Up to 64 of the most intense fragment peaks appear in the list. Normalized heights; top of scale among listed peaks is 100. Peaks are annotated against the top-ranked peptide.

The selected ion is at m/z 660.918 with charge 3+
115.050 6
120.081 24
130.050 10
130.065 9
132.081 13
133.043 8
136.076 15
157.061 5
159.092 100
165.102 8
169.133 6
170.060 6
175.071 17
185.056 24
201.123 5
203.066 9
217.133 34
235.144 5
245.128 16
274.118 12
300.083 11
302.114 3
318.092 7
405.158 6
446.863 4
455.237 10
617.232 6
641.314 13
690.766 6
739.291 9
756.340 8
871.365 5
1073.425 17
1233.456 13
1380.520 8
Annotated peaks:
y3 +NH[+57.0215]K 455.237
y4 +W 641.314
y5 +D 756.340
y6 +D 871.365
y8 +SD 1073.425
y9 +C[+57.0215] 1233.456
y9(2+) 617.232
y10 +F 1380.520
y10(2+) 690.766
y11(2+) +P 739.291
b2 +DS 203.066
b3 +D 318.092
b2-H2O 185.056
b3-H2O 300.083
a2 175.071
internal-PF-CO 217.133
internal-PF 245.128
internal-DW-CO 274.118
internal-DW 302.114
internal-PFC[+57.0215] 405.158
imm. F 120.081
imm. C(cam) 133.043
imm. W 159.092
Best candidate: DSDWPFC[+57.0215]SDDDWNH[+57.0215]K
Probability correct: 0.70

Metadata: Species sampled: Mus musculus. Experimental condition: strain: CD1; material: plasma; extract: heparin-bound fraction; health: normal pancreas. Protease for the digest: trypsin. Run on Q Exactive.